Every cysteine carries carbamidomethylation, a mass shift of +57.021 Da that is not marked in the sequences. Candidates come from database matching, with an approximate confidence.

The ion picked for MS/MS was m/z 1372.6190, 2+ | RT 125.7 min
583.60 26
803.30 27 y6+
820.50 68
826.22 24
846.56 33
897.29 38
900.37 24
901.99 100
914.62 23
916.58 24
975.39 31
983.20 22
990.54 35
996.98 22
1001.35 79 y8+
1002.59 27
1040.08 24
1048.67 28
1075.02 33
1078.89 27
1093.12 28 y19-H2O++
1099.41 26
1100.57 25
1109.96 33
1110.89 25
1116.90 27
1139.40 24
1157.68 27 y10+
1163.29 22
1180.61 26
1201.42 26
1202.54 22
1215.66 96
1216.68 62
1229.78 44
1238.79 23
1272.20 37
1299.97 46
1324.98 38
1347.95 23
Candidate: TTIPEEEEEEEEAAGVVVEEELFH
Confidence: favoured
Precursor neutral mass: 2743.223 Da

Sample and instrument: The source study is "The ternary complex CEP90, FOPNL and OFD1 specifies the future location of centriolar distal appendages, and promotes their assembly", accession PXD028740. The material is from Homo sapiens. BioID proximity labelling with FOPNL as bait was used to find proteins near the centrosomal pool of FOPNL in human cells. Centrosome-nucleus complexes from Flp-In HEK293 cells expressing myc-BirA-FOPNL or myc-BirA alone were purified on streptavidin and analysed by label-free LC-MS/MS, with 2 and 3 replicates respectively. Sample details: strain: HEK293 Flp-In T-REx; material: centrosome-nucleus complexes; extract: streptavidin pull-down (BioID). For digestion, trypsin was used. Setup: Orbitrap Fusion, CID. The fragment scans are low resolution (about ±0.5 m/z).